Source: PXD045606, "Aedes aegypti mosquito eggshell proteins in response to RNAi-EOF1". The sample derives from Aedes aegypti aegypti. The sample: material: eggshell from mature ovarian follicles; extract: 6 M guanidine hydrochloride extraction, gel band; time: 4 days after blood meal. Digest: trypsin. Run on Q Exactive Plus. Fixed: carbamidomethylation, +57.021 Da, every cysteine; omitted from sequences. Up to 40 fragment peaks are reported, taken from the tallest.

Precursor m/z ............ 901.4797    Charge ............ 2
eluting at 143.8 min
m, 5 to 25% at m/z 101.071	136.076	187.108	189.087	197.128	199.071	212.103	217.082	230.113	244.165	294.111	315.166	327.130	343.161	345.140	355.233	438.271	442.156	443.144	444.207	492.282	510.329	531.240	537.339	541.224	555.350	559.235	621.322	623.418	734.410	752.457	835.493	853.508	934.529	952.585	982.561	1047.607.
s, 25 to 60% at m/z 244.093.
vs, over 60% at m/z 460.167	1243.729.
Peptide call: DTQDVPVLSLLETFPK [very high, 99%]
Monoisotopic mass: 1800.9509 Da
Mass error: -3.4 ppm
Explained intensity: 76%
Matched peaks: 101.071 imm. Q, 189.087 a2, 197.128 internal-VP, 199.071 b2-H2O, 212.103 internal-TQ-H2O, 217.082 b2, 230.113 internal-TQ, 244.093 internal-QD, 244.165 y2, 327.130 b3-H2O, 343.161 internal-QDV, 345.140 b3, 442.156 b4-H2O, 443.144 b4-NH3, 444.207 internal-TQDV, 460.167 b4, 492.282 y4, 510.329 internal-PVLSL, 531.240 a5, 541.224 b5-H2O, 559.235 b5, 621.322 y5, 734.410 y6, 934.529 y8, 1047.607 y9, 1243.729 y11